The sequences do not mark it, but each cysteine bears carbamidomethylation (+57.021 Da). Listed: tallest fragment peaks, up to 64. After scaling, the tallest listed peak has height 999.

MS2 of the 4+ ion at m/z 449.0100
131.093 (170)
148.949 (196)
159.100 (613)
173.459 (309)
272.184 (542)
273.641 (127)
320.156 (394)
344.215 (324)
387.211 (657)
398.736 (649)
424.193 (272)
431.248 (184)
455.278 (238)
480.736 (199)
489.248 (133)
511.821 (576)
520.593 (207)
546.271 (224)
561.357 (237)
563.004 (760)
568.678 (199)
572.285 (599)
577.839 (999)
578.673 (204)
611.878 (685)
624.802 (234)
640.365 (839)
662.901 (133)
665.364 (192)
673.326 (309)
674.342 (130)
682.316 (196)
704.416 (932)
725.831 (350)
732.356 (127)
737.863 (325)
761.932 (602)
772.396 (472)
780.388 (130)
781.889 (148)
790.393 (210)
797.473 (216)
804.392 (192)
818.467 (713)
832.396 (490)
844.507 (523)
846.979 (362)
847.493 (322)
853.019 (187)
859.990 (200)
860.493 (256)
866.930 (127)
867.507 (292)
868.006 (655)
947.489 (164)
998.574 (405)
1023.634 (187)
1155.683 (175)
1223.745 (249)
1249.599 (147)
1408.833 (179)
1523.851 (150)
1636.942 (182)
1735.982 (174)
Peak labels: z1 = 159.100, z2 = 272.184, z3 = 387.211, z5 = 640.365, z6^2 = 398.736, z7^2 = 455.278, z8^2 = 511.821, z9^2 = 561.357, z10^2 = 611.878, c5 = 572.285, c7 = 772.396, c9 = 998.574, c10^2 = 577.839, c12^2 = 704.416, c13^2 = 761.932, c14^2 = 818.467, z6+1 = 797.473
Call: CPPVTTVLIRRPDLR
Conf.: secure, 99%
Precursor mass error: -1.8 ppm | Matched intensity: 46% | Backbone bonds with an ion: 9 of 14 | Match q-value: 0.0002 | Source protein: Amyloid-beta A4 precursor protein-binding family A member 1 (Apba1, B2RUJ5) | Taxon: Mus musculus | Measured neutral mass: 1792.011 Da | Order taken from the database: C1-T5, R11-P12

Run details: Taxonomy: Mus musculus. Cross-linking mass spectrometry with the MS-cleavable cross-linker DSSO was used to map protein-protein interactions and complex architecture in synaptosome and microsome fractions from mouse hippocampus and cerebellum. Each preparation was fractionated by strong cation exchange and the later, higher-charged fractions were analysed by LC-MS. Experimental condition: run type: fraction series; strain: C57BL/6; material: hippocampus; extract: synaptosome fraction; treatment: DSSO cross-linking; fraction: SCX fraction 19. Protease: trypsin. How were the spectra acquired? On LTQ Orbitrap Elite, using ETD.